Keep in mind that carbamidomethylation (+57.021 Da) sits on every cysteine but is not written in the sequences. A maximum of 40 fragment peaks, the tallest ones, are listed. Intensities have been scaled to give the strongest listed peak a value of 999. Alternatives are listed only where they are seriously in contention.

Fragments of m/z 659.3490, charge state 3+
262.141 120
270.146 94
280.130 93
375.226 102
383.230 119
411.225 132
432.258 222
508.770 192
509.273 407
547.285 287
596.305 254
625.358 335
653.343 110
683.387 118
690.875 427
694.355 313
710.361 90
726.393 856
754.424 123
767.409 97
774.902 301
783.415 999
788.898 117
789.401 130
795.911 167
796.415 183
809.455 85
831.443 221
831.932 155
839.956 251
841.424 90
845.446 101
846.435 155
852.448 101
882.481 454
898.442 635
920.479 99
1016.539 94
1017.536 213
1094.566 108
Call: (-17.03)-QSVLNAMANVRPSHLLDK (90%)
Modified residues: cyclisation to pyroglutamate on the N-terminus
Formula: C85H142N26O26S
Error: -2.9 ppm
Bond coverage: 7 of 17
Source protein: tRNA-cytidine(32) 2-sulfurtransferase (ttcA, Q1CZQ8)
Residues: 233-250
Taxon: Myxococcus xanthus
Order not shown by the fragments: Q1-V3, M7-R11, P12-L15, D17-K18
Peak assignments: {"262.141": "y2", "270.146": "a3", "280.130": "b3-18", "375.226": "y3", "383.230": "a4", "411.225": "b4", "596.305": "b6", "653.343": "parent-18^3+", "690.875": "y12^2+", "726.393": "y13^2+", "774.902": "y14-17^2+", "783.415": "y14^2+", "809.455": "y7", "831.443": "y15-17^2+", "839.956": "y15^2+"}

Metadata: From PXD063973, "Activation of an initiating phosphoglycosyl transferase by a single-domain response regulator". Taxonomy: Myxococcus xanthus DK 1622. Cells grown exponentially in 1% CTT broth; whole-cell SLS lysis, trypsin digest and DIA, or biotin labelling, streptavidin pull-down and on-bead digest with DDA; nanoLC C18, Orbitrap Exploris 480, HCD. The sample: strain: DK1622 background; material: cells. The proteins underwent trypsin digestion. Fragmentation was carried out by HCD, with Orbitrap Exploris 480 as the instrument.